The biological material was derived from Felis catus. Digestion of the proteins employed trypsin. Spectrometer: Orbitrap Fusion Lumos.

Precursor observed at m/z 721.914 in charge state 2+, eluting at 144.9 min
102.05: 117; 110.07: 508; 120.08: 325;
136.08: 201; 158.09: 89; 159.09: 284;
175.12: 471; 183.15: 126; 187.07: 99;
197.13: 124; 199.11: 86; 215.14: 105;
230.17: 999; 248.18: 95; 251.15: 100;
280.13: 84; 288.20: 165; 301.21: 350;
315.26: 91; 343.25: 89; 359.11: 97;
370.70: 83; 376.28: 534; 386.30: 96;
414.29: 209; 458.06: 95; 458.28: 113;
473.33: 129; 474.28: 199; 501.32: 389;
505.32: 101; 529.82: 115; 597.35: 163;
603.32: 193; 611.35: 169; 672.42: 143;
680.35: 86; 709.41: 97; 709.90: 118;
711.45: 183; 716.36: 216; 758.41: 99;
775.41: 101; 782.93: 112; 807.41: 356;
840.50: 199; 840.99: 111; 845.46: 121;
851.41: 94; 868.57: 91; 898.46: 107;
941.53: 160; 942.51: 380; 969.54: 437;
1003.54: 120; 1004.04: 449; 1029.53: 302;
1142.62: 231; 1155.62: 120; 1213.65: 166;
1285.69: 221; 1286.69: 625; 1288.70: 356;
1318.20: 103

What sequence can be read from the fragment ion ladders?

Precursor m/z 721.914, charge 2+, neutral mass 1441.813 Da.

y-ion ladder, read starting at the C-terminus, from H2O plus a proton (19.018):
y1 175.12: +156.10 = R
y2 288.20: +113.08 = L/I
y3 474.28: +186.08 = W
y4 603.32: +129.04 = E
y6 845.46: +242.14 = possibly E + L/I (order not shown)
y7 942.51: +97.05 = P
y8 1029.53: +87.02 = S
y9 1142.62: +113.09 = L/I
Going from the last y ion to the whole peptide (MH+): 300.20 = A with the terminal +229.16

Reading from the N-terminal end, the b series starts at a proton (1.007):
b1 301.21: +300.20 = A with the terminal +229.16
b2 414.29: +113.08 = L/I
b3 501.32: +87.03 = S
b5 711.45: +210.13 = possibly L/I + P (order not shown)
b6 840.50: +129.05 = E
b7 969.54: +129.04 = E
b8 1155.62: +186.08 = W
Last b ion to whole peptide (MH+, less water): 269.19 = possibly L/I + R (order not shown)

Given the precursor mass, the b ion at 711.45 and the y ion at 845.46 break bonds that are 113.08 apart: L/I

The matched peptide reads [TMT6plex]-ALSPLEEWLR and has a calculated mass of 1441.813 Da. The masses do not tell L from I, so that choice is not read from the ladders.

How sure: 99%
Peak labels: y1 = 175.12, y2 = 288.20, y3 = 474.28, y4 = 603.32, y6 = 845.46, y7 = 942.51, y8 = 1029.53, y9 = 1142.62, b1 = 301.21, b2 = 414.29, b3 = 501.32, b5 = 711.45, b6 = 840.50, b7 = 969.54, b8 = 1155.62, y1-NH3 = 158.09, a2 = 386.30, a3 = 473.33, imm(E) = 102.05, imm(W) = 159.09, whole tag = 230.17